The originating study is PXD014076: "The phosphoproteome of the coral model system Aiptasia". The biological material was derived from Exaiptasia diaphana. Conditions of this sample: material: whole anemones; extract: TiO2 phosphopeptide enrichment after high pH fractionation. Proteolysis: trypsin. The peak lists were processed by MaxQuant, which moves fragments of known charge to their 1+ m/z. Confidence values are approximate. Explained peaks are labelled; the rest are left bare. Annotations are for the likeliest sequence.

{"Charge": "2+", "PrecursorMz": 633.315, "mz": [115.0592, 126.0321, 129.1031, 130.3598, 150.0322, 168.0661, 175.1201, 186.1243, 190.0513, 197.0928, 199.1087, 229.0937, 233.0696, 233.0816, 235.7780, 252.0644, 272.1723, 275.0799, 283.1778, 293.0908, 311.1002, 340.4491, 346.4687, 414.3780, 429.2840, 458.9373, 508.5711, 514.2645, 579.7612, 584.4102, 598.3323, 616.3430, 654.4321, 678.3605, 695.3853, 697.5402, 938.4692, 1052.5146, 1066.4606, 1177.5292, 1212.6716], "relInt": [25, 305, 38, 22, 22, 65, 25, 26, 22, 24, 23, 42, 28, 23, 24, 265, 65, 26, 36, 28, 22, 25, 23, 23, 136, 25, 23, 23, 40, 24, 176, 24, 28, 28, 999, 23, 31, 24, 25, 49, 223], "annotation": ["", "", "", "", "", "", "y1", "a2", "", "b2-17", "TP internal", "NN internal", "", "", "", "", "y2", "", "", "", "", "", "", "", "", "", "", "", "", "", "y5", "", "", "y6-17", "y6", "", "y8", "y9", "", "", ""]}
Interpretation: VNNNEPPQTPR - secure, 99%
Modified residues: none; Calculated monoisotopic mass: 1264.6160 Da; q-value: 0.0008; Observed mass: 1264.615 Da; Stretches of unproven order: V1-N2, N4-E5, P7-T9